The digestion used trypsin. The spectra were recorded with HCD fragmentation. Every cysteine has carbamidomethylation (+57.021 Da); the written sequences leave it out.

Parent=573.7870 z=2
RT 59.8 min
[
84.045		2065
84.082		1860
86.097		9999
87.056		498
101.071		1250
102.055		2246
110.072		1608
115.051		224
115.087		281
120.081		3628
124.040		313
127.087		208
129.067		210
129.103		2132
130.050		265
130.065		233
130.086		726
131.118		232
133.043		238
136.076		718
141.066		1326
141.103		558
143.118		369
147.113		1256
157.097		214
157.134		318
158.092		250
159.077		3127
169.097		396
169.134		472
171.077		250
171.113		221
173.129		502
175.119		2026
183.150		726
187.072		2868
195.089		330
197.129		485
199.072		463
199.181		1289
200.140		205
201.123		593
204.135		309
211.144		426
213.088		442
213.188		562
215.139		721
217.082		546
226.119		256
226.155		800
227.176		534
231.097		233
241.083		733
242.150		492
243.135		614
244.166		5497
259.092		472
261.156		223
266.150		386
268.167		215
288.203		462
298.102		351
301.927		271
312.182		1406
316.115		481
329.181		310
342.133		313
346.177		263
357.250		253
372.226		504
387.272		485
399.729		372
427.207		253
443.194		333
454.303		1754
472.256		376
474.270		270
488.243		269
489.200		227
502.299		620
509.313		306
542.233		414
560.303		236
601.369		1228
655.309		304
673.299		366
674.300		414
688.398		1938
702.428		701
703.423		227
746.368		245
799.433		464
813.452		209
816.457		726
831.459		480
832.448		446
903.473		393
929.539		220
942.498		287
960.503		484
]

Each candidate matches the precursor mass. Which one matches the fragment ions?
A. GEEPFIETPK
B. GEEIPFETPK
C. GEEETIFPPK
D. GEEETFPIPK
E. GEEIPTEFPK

Option: D; peptide: GEEETFPIPK. Count the b and y ions that match: 6 for A, 6 for B, 8 for C, 10 for D and 6 for E.

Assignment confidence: 0.99
Interpreted peaks:
ion	m/z
E-H2O immonium	84.045
K-NH3 immonium	84.082
L/I immonium	86.097
E immonium	102.055
F immonium	120.081
y1-H2O	129.103
y1-NH3	130.086
y1	147.113
a2	159.077
internal PI-CO	183.150
b2	187.072
internal PI	211.144
internal ET-H2O	213.088
y2-H2O	226.155
internal ET	231.097
internal EE-H2O	241.083
y2	244.166
internal EE	259.092
b3-H2O	298.102
b3	316.115
internal TFP	346.177
y3	357.250
y4	454.303
y5	601.369
y6	702.428
y7-H2O	813.452
y7	831.459
y8-H2O	942.498
y8	960.503